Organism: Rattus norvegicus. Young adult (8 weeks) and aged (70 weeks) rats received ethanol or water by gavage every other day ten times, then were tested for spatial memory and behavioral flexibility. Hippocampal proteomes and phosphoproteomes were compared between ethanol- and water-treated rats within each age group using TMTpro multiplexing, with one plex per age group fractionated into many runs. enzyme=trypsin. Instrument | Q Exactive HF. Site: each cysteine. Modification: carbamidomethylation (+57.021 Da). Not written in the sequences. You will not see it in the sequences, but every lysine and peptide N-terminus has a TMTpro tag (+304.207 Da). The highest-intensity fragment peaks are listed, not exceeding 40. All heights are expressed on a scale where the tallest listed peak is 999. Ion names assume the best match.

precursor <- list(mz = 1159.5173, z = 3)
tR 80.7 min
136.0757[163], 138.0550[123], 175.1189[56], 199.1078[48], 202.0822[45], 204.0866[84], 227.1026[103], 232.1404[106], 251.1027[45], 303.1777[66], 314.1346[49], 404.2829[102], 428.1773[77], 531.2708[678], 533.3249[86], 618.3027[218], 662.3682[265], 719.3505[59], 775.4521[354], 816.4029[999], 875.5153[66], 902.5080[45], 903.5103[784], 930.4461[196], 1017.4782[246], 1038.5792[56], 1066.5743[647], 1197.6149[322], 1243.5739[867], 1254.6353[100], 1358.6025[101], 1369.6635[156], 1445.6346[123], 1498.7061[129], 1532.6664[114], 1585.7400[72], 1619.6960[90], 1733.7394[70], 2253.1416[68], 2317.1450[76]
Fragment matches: 175.1189 y(1) +R; 232.1404 y(2) +G; 303.1777 y(3) +A; 531.2708 y(5) +PM; 618.3027 y(6) +S; 719.3505 y(7) +T; 816.4029 y(8) +P; 930.4461 y(9) +N; 1017.4782 y(10) +S; 1243.5739 y(12) +PE; 1358.6025 y(13) +D; 1445.6346 y(14) +S; 1532.6664 y(15) +S; 1619.6960 y(16) +S; 1733.7394 y(17) +N; 404.2829 b(1) +V; 533.3249 b(2) +E; 662.3682 b(3) +E; 775.4521 b(4) +L; 903.5103 b(5) +Q; 1066.5743 b(6) +Y; 1197.6149 b(7) +M; 1254.6353 b(8) +G; 1369.6635 b(9) +D; 1498.7061 b(10) +E; 1585.7400 b(11) +S; 875.5153 a(5); 1038.5792 a(6); 199.1078 internal-PT; 202.0822 internal-NS; 227.1026 internal-PE; 314.1346 internal-PES; 428.1773 internal-PESN; 136.0757 imm Y
Possible identities: {"VEELQYMGDESSANSSSDPESNPTSPMAGR": "99%"}
Formula: C135[13C]7H223N37[15N]2O58S2
Calculated monoisotopic mass: 3475.5316 Da
Intensity explained: 95%
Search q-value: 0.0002
Taxon: Rattus norvegicus
Stretches of unproven order: S12-A13, P19-E20, P26-M27